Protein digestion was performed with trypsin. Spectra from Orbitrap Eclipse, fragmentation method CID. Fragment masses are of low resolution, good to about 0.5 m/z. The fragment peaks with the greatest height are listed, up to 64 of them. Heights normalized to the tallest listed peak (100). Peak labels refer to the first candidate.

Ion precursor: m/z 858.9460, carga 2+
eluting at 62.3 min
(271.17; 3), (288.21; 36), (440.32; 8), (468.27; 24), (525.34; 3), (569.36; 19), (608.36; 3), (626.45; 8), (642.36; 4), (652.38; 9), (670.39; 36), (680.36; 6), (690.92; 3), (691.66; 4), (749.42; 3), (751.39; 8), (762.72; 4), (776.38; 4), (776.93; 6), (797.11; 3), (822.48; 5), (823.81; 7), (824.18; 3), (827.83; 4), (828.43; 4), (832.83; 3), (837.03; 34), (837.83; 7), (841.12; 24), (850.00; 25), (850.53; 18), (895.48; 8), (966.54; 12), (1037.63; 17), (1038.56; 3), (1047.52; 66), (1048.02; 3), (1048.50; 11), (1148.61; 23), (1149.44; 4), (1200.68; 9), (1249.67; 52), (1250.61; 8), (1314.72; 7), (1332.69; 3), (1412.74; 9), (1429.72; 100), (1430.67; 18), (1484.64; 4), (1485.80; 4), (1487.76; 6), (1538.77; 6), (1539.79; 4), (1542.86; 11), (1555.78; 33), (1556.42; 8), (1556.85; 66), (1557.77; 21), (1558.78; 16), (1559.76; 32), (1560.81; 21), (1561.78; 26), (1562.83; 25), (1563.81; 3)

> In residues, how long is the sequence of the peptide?
Length: 12 residues.

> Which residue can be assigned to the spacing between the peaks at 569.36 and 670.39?
The difference is 101.03, which corresponds to threonine (T), residue mass 101.05.

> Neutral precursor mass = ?
1715.877 Da [(m/z − 1.00728) × 2].

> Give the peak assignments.
271.17 is y2-NH3 | 288.21 is y2 | 440.32 is a1 | 468.27 is b1 | 569.36 is b2 | 642.36 is a3 | 652.38 is b3-H2O | 670.39 is b3 | 680.36 is y5 | 749.42 is b4-H2O | 751.39 is y6 | 822.48 is y7 | 850.00 is precursor-H2O(2+) | 895.48 is b5 | 966.54 is b6 | 1037.63 is b7 | 1038.56 is b7 isotope | 1047.52 is y9 | 1148.61 is y10 | 1149.44 is y10 isotope | 1200.68 is b8 | 1249.67 is y11 | 1250.61 is y11 isotope | 1314.72 is b9 | 1412.74 is b10-NH3 | 1429.72 is b10 | 1430.67 is b10 isotope | 1542.86 is b11

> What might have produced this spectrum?
[+304.2071]-YTTPQAAYNDLR - 0.99

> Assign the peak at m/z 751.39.
m/z 751.39 is assigned as y6, that is, the last 6 residues (AYNDLR), charge 1+.

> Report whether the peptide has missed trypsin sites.
Count: 0.

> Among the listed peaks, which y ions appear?
y2, y5, y6, y7, y9, y10 and y11.